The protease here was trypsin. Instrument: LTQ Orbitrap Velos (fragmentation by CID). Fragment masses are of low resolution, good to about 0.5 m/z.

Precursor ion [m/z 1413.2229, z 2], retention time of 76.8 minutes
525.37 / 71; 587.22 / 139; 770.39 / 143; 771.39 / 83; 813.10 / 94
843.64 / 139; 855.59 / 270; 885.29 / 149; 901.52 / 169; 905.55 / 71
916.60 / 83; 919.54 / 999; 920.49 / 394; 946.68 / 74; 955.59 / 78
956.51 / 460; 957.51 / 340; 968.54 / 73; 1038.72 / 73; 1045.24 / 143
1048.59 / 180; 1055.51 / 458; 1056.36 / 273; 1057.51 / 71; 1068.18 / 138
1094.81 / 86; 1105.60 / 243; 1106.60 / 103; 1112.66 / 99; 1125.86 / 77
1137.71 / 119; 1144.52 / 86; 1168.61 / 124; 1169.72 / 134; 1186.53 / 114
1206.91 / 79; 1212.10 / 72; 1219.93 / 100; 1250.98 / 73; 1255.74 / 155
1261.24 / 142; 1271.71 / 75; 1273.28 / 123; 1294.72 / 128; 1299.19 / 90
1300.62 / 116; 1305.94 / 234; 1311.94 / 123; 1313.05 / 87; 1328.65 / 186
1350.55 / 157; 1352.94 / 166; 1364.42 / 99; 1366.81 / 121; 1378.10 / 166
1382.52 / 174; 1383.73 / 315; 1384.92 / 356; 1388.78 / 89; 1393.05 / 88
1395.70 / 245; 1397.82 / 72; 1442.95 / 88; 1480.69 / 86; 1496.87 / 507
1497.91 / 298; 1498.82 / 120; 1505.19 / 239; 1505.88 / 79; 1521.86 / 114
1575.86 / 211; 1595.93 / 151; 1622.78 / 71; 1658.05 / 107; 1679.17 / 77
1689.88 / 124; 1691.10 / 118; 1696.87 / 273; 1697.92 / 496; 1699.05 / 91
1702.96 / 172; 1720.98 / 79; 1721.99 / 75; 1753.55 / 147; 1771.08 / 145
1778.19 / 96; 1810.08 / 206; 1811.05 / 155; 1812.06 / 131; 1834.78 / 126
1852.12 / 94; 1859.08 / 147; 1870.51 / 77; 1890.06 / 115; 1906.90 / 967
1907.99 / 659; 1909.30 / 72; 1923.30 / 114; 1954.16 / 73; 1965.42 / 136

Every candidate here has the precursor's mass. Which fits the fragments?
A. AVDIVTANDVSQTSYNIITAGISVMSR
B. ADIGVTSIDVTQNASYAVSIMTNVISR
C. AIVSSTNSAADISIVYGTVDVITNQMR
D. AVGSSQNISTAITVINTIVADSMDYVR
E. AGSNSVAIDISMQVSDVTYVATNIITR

Candidate D, AVGSSQNISTAITVINTIVADSMDYVR.

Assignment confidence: secure, 99%
Fragment matches:
ion	m/z
y6	770.39
y7 +D	885.29
y8 +A	956.51
y9 +V	1055.51
y10 +I	1168.61
y12 +NT	1383.73
y13 +I	1496.87
y14 +V	1595.93
y15 +T	1696.87
y16 +I	1810.08
y16^2+	905.55
y26^2+	1378.10
b15	1442.95
b17 +NT	1658.05
b18 +I	1771.08
y9-NH3	1038.72
b12-NH3	1112.66
b19-H2O	1852.12
y6 iso1	771.39
y8 iso1	957.51
y9 iso1	1056.36
y13 iso1	1497.91
y16 iso1	1811.05